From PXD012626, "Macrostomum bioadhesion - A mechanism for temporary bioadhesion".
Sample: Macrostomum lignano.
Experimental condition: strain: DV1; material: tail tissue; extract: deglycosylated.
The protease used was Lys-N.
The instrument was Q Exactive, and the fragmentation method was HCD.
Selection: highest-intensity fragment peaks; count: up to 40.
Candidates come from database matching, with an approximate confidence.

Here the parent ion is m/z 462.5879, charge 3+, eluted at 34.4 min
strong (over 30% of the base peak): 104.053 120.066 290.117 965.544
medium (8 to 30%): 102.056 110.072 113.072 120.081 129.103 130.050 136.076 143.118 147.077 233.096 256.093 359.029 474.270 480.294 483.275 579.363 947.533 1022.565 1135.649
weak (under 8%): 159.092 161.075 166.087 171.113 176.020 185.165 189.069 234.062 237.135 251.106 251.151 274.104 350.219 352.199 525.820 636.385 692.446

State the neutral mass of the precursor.
1384.742 Da = 3 × (m/z − 1.00728).

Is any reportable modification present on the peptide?
No, there is none to report.

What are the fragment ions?
y1 (120.066), y2 (251.106), b4 (480.294), b5 (579.363), b6 (692.446), b9 (965.544), b9^2 (483.275), b11 (1135.649), y1-H2O (102.056), y2-H2O (233.096), y3-H2O (290.117), b9-H2O (947.533), b9-H2O^2 (474.270), GI-CO internal (143.118), GM-CO internal (161.075), GI internal (171.113), GM internal (189.069), HV internal (237.135), LH internal (251.151), DTG-H2O internal (256.093), DTG internal (274.104), LHV internal (350.219), TLH internal (352.199), M immonium (104.053), H immonium (110.072)

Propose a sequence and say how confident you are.
KTLHVIDTGIGMT (99%)

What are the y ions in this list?
y1 and y2.

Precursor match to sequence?
The error is +2.5 ppm, given a calculated m/z of 462.5868.

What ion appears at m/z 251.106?
The peak at m/z 251.106 comes from y2, that is, the last 2 residues (MT), charge 1+.

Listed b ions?
b4, b5, b6, b9 and b11.